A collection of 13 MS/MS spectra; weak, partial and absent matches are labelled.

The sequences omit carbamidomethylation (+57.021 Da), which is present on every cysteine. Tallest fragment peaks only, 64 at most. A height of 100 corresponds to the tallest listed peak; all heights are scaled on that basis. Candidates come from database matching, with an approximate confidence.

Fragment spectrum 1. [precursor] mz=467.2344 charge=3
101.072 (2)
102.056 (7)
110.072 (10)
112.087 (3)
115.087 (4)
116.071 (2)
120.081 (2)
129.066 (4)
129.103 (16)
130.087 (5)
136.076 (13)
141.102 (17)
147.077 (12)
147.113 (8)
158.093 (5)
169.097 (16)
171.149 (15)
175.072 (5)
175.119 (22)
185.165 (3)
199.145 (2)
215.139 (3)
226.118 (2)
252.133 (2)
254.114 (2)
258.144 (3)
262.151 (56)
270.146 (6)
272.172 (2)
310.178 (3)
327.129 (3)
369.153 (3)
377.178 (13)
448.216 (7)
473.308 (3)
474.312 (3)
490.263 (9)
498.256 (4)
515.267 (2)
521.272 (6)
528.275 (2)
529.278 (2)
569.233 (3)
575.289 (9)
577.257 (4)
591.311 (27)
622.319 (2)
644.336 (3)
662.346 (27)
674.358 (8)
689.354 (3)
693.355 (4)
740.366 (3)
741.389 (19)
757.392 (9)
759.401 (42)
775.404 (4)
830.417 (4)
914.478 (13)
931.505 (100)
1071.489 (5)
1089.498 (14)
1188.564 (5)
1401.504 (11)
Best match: NGPPKESLEGSER - leaning
Fragment ions: 175.12 -> y1, 448.22 -> y4, 577.26 -> y5, 158.09 -> y1-NH3, 102.06 -> immonium E, 112.09 -> immonium R-NH3

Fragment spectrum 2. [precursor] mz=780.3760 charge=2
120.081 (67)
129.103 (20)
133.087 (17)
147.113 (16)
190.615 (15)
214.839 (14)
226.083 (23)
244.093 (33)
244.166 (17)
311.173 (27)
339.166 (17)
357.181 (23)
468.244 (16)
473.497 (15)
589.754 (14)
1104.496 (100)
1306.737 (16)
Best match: ENLVGDMVSFFSSK - fairly confident
Modifications: none
Molecular formula: C69H106N16O23S
Error: +2.4 ppm
Protein: Elongation factor, putative (Tb11.03.0940, Q387N2)
Order not shown by the fragments: E1-N2, G5-F10, F11-S13
Fragment ions: 147.11 -> y1, 468.24 -> y4, 1104.50 -> y10, 244.09 -> b2, 357.18 -> b3, 129.10 -> y1-H2O, 226.08 -> b2-H2O, 339.17 -> b3-H2O, 120.08 -> immonium F

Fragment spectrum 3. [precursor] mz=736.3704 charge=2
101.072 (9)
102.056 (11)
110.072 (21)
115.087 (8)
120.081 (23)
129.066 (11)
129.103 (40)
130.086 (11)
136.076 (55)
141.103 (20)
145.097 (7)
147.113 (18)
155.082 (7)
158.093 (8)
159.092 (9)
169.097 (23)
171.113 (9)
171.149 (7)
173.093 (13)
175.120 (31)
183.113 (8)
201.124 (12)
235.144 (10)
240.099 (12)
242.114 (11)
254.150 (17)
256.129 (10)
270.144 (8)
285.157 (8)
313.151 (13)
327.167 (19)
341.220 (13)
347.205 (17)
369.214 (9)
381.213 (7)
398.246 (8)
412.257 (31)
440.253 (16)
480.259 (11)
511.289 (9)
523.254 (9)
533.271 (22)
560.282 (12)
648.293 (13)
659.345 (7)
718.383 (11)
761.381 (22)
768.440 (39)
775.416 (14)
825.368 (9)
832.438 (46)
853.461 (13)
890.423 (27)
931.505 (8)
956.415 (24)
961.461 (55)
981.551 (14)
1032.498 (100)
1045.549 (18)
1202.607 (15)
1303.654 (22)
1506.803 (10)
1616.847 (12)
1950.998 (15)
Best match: APTGIAAEIDADATR - confident
Modifications: none
Molecular formula: C61H102N18O24
Error: -3.5 ppm
Protein: Fibronectin type-III domain-containing protein (Tb09.160.0650, Q38FX4)
Order not shown by the fragments: A1-P2, A11-D12, A13-T14
Fragment ions: 175.12 -> y1, 347.21 -> y3, 533.27 -> y5, 648.29 -> y6, 761.38 -> y7, 890.42 -> y8, 961.46 -> y9, 1032.50 -> y10, 1202.61 -> y12, 1303.65 -> y13, 169.10 -> b2, 270.14 -> b3, 327.17 -> b4, 440.25 -> b5, 511.29 -> b6, 158.09 -> y1-NH3, 141.10 -> a2, 412.26 -> a5, 256.13 -> int PTG, 369.21 -> int PTGI, 102.06 -> immonium E

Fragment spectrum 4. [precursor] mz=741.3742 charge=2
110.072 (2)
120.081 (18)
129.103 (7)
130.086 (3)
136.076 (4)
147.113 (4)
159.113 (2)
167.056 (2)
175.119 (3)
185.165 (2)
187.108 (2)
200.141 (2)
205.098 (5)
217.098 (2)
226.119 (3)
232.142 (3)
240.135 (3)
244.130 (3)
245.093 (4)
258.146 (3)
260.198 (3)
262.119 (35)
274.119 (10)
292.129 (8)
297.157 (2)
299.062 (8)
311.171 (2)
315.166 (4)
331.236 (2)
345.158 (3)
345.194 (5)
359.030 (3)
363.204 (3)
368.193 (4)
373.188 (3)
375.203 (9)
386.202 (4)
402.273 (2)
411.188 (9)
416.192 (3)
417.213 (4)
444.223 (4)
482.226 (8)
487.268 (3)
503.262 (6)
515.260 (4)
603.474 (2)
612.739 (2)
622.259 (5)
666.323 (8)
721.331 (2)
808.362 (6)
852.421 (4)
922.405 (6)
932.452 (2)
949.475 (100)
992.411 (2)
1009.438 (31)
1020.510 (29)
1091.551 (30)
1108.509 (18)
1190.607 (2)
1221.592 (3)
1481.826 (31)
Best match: FGSVAAPSVYGPSSR - confident
Modifications: none
Molecular formula: C66H100N18O21
Error: +1.9 ppm
Protein: Uncharacterized protein (Tb10.389.1070, Q388Y4)
Order not shown by the fragments: F1-G2, S8-V9, G11-S14
Fragment ions: 175.12 -> y1, 503.26 -> y5, 666.32 -> y6, 852.42 -> y8, 949.48 -> y9, 1020.51 -> y10, 1091.55 -> y11, 1190.61 -> y12, 205.10 -> b2, 292.13 -> b3, 932.45 -> y9-NH3, 274.12 -> b3-H2O, 373.19 -> b4-H2O, 444.22 -> b5-H2O, 515.26 -> b6-H2O, 159.11 -> int SV-CO, 187.11 -> int SV, 226.12 -> int GSV-H2O, 240.14 -> int AAP, 244.13 -> int GSV, 258.15 -> int SVA, 315.17 -> int GSVA, 417.21 -> int VYGP, 120.08 -> immonium F, 136.08 -> immonium Y

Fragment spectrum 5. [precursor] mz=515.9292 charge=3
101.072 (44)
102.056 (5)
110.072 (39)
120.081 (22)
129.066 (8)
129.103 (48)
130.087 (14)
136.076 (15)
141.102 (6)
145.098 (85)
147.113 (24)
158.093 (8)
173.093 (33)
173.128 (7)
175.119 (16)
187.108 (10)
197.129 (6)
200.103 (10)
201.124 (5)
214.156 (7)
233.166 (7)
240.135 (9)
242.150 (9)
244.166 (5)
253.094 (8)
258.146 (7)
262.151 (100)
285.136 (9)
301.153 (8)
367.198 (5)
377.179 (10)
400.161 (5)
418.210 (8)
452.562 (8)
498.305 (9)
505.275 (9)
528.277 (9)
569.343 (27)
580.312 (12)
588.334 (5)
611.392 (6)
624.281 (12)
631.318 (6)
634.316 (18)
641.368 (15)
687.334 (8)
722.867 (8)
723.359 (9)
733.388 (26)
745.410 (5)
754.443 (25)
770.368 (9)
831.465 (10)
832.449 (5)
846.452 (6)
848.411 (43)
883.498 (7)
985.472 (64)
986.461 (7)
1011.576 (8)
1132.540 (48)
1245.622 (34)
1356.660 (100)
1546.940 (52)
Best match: TAQLFHDVEKDSR - confident
Modifications: none
Molecular formula: C66H104N20O23
Error: +4.8 ppm
Order not shown by the fragments: none
Fragment ions: 175.12 -> y1, 262.15 -> y2, 377.18 -> y3, 505.28 -> y4, 634.32 -> y5, 733.39 -> y6, 367.20 -> y6++, 848.41 -> y7, 985.47 -> y8, 1132.54 -> y9, 1245.62 -> y10, 722.87 -> y12++, 173.09 -> b2, 301.15 -> b3, 158.09 -> y1-NH3, 1356.66 -> y11-NH3, 145.10 -> a2, 200.10 -> int AQ, 214.16 -> int QL-CO, 240.14 -> int EK-H2O, 242.15 -> int QL, 253.09 -> int HD, 258.15 -> int EK, 285.14 -> int FH, 400.16 -> int FHD, 101.07 -> immonium Q, 102.06 -> immonium E, 110.07 -> immonium H, 120.08 -> immonium F

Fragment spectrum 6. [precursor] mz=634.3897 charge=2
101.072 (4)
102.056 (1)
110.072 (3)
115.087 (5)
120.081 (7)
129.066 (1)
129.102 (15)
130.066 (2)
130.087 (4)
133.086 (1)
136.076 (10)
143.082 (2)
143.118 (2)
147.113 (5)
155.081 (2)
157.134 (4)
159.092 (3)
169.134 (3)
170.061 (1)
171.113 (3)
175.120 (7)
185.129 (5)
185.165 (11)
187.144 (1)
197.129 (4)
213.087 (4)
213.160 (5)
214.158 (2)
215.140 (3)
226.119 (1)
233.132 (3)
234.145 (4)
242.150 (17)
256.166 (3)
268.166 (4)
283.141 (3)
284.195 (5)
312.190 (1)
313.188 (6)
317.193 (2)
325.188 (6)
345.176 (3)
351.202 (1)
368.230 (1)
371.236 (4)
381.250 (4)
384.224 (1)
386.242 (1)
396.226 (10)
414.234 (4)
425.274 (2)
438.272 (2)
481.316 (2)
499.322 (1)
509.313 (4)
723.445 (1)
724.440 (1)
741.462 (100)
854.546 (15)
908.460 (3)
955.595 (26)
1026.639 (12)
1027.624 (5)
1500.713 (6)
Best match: AGIATLPTLLAAR - confident
Modifications: none
Molecular formula: C57H102N16O16
Error: -0.9 ppm
Protein: Farnesyl pyrophosphate synthetase, putative (Tb09.160.4300, Q38EX7)
Order not shown by the fragments: A1-G2, P7-L10
Fragment ions: 175.12 -> y1, 317.19 -> y3, 741.46 -> y7, 371.24 -> y7++, 854.55 -> y8, 955.60 -> y9, 1026.64 -> y10, 129.07 -> b2, 242.15 -> b3, 313.19 -> b4, 414.23 -> b5, 724.44 -> y7-NH3, 396.23 -> b5-H2O, 509.31 -> b6-H2O, 101.07 -> a2, 214.16 -> a3, 386.24 -> a5, 115.09 -> int AA-CO, 143.08 -> int AA, 143.12 -> int GI-CO, 157.13 -> int IA-CO, 171.11 -> int GI, 185.13 -> int IA, 187.14 -> int TL-CO, 197.13 -> int TL-H2O, 215.14 -> int TL, 256.17 -> int LAA, 312.19 -> int TLP, 425.27 -> int LPTL

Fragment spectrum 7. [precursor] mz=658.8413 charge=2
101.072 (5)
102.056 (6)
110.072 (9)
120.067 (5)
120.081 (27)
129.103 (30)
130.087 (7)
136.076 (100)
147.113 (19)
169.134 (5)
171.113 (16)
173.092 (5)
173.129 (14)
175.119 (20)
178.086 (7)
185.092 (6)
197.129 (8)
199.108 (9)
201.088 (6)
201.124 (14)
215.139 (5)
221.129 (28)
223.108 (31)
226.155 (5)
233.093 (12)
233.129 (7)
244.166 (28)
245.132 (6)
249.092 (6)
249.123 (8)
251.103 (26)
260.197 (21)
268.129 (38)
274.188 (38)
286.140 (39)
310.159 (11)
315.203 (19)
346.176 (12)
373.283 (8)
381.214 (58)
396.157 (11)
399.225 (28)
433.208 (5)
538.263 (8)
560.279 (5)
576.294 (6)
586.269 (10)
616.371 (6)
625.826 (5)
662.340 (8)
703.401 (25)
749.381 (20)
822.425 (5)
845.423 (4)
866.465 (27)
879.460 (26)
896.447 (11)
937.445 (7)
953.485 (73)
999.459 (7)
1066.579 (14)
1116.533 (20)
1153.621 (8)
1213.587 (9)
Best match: YSLSYSSTIAPK - confident
Modifications: none
Molecular formula: C60H93N13O20
Error: +1.6 ppm
Protein: PH domain-containing protein (Tb11.01.4480, Q382R7)
Order not shown by the fragments: L3-S4, S7-I9
Fragment ions: 147.11 -> y1, 244.17 -> y2, 315.20 -> y3, 616.37 -> y6, 703.40 -> y7, 866.47 -> y8, 1066.58 -> y10, 1153.62 -> y11, 251.10 -> b2, 129.10 -> y1-H2O, 130.09 -> y1-NH3, 226.16 -> y2-H2O, 233.09 -> b2-H2O, 346.18 -> b3-H2O, 433.21 -> b4-H2O, 223.11 -> a2, 136.08 -> immonium Y

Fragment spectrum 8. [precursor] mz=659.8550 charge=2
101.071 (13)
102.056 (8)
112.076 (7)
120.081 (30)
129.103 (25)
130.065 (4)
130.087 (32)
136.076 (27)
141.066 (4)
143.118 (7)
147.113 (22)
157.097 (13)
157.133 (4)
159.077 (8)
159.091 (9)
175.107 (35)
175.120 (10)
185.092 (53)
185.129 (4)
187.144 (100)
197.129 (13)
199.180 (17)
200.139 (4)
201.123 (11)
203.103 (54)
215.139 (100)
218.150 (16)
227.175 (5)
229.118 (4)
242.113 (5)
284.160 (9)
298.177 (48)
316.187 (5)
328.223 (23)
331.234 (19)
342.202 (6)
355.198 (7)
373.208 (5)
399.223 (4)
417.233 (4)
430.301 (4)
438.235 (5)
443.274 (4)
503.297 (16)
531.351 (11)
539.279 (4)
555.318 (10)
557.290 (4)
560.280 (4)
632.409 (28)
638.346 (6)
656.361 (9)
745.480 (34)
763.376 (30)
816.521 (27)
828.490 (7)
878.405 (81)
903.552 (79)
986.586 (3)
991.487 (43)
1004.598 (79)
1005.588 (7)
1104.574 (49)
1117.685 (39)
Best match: TLLLDMESQLR - confident
Modifications: none
Molecular formula: C56H99N15O19S
Error: -0.6 ppm
Protein: Kinesin, putative (Tb07.2F2.620, Q57VI2)
Order not shown by the fragments: T1-L2, M6-E7, S8-L10
Fragment ions: 175.12 -> y1, 503.30 -> y4, 763.38 -> y6, 878.41 -> y7, 991.49 -> y8, 1104.57 -> y9, 215.14 -> b2, 328.22 -> b3, 197.13 -> b2-H2O, 187.14 -> a2, 342.20 -> int LLD, 101.07 -> immonium Q, 102.06 -> immonium E

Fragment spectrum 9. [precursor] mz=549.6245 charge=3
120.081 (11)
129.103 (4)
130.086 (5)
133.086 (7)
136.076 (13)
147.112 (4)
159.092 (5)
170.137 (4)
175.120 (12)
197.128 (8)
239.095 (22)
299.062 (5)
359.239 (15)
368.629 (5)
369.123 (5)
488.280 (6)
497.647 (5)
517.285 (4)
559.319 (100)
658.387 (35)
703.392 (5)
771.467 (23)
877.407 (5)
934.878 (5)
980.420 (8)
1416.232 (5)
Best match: LDMQQLM[+15.9949]LVAEALR - tentative / LDM[+15.9949]QQLMLVAEALR - tentative
Positional isomers that this scan does not fully resolve.
Protein: Glycerol-3-phosphate dehydrogenase (Tb11.02.5280, Q384S7)
Fragment ions (first sequence): 175.12 -> y1, 359.24 -> y3, 488.28 -> y4, 559.32 -> y5, 658.39 -> y6, 771.47 -> y7

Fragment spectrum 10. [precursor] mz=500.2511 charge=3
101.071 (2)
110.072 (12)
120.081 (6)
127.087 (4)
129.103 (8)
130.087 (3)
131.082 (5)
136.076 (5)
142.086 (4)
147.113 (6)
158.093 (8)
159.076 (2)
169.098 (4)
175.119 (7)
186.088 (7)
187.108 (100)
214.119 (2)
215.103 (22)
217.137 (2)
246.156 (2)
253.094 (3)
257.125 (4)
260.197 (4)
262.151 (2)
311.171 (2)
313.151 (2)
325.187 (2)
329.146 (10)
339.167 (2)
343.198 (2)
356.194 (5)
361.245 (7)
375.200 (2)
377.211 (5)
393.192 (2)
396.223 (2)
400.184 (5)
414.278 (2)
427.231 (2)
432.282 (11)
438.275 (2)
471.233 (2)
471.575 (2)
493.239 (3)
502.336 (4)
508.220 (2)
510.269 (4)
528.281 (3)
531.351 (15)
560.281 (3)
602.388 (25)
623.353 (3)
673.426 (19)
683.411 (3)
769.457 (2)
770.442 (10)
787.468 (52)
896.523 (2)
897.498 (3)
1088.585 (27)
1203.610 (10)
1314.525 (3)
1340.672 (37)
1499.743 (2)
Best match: SAHDWREDTLIR - fairly confident
Modifications: none
Molecular formula: C64H99N21O21
Error: -0.6 ppm
Protein: Acetyl-CoA carboxylase, putative (Tb08.10K10.720, Q57YR7)
Order not shown by the fragments: S1-A2, W5-D8, T9-I11
Fragment ions: 175.12 -> y1, 502.34 -> y4, 1088.59 -> y8, 1203.61 -> y9, 1340.67 -> y10, 159.08 -> b2, 158.09 -> y1-NH3, 131.08 -> a2, 110.07 -> immonium H

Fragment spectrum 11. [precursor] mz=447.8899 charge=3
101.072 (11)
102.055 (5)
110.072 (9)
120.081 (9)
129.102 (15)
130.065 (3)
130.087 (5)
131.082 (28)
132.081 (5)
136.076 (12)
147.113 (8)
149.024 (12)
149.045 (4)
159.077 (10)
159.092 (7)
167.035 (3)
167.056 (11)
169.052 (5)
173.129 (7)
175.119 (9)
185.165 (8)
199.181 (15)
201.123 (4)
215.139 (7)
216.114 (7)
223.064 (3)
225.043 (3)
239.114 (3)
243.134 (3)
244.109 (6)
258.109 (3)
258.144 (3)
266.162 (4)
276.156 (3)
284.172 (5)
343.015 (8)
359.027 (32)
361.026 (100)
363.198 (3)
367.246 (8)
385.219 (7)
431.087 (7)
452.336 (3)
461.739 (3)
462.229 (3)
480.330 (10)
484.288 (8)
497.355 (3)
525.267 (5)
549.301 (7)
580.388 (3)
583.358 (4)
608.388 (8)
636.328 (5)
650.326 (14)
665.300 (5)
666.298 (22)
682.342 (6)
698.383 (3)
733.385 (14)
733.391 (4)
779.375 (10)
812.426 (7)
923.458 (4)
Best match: SAGWQNDVVTHK - confident
Modifications: none
Molecular formula: C58H88N18O19
Error: +0.4 ppm
Protein: Retrotransposon hot spot (RHS) protein, putative retrotransposon hot spot protein 4 (RHS4), putative (TB927.1.120, Q8IFI8)
Order not shown by the fragments: S1-A2, G3-Q5
Fragment ions: 147.11 -> y1, 284.17 -> y2, 385.22 -> y3, 484.29 -> y4, 583.36 -> y5, 698.38 -> y6, 812.43 -> y7, 159.08 -> b2, 129.10 -> y1-H2O, 130.09 -> y1-NH3, 266.16 -> y2-H2O, 923.46 -> y8-NH3, 461.74 -> y8-H2O++, 462.23 -> y8-NH3++, 131.08 -> a2, 101.07 -> immonium Q, 110.07 -> immonium H, 159.09 -> immonium W

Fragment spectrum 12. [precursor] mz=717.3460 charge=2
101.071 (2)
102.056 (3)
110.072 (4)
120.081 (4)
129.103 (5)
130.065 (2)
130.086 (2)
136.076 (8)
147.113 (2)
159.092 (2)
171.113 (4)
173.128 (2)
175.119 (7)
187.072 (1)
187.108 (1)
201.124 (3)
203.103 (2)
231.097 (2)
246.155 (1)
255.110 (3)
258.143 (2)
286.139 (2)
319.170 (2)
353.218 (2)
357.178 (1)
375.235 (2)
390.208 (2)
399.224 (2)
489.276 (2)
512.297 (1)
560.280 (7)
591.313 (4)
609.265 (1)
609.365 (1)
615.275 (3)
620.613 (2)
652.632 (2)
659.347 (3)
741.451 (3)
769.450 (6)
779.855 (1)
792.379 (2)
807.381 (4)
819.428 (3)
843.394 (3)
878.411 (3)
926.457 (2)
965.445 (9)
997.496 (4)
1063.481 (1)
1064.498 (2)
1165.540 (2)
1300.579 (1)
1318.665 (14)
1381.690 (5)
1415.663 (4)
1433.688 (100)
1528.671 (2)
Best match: DRVEDLDSEVTR - fairly confident
Modifications: none
Molecular formula: C57H96N18O25
Error: -1.4 ppm
Protein: Vesicle transport v-SNARE N-terminal domain-containing protein (Tb07.33N13.370, Q582L5)
Order not shown by the fragments: R2-V3, E4-D5, L6-D7, S8-E9, V10-T11
Fragment ions: 175.12 -> y1, 375.24 -> y3, 591.31 -> y5, 819.43 -> y7, 1063.48 -> y9, 1318.67 -> y11, 615.28 -> b5, 843.39 -> b7, 255.11 -> b2-NH3, 1433.69 -> precursor, 102.06 -> immonium E

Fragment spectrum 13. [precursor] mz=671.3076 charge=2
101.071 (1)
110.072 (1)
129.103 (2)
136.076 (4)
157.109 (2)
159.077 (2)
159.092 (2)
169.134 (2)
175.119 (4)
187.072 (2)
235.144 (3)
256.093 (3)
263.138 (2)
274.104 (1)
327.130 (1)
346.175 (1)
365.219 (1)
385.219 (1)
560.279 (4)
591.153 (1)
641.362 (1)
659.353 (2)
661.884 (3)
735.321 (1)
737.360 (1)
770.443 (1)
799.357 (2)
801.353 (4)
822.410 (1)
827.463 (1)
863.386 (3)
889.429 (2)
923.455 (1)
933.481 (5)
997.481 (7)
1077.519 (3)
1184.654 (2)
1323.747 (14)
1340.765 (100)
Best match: DASAPVSQYM[+15.9949]TR - fairly confident
Modifications: oxidation on M10
Molecular formula: C55H88N16O21S
Error: -1.8 ppm
Protein: Inosine-5'-monophosphate dehydrogenase (P50098)
Order not shown by the fragments: D1-A2, P5-V6, S7-T11
Fragment ions: 175.12 -> y1, 801.35 -> y6, 997.48 -> y8, 187.07 -> b2, 274.10 -> b3, 157.11 -> y1-H2O, 737.36 -> y6-CH4SO, 933.48 -> y8-CH4SO, 256.09 -> b3-H2O, 327.13 -> b4-H2O, 159.08 -> a2, 101.07 -> immonium Q, 136.08 -> immonium Y

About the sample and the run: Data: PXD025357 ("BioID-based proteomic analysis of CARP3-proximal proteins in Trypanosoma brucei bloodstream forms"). Biological source: Trypanosoma brucei. Digestion of the proteins employed trypsin. The measurements were made on Q Exactive. Peaks come from MaxQuant's processed lists, in which most multiply charged fragments are given as 1+.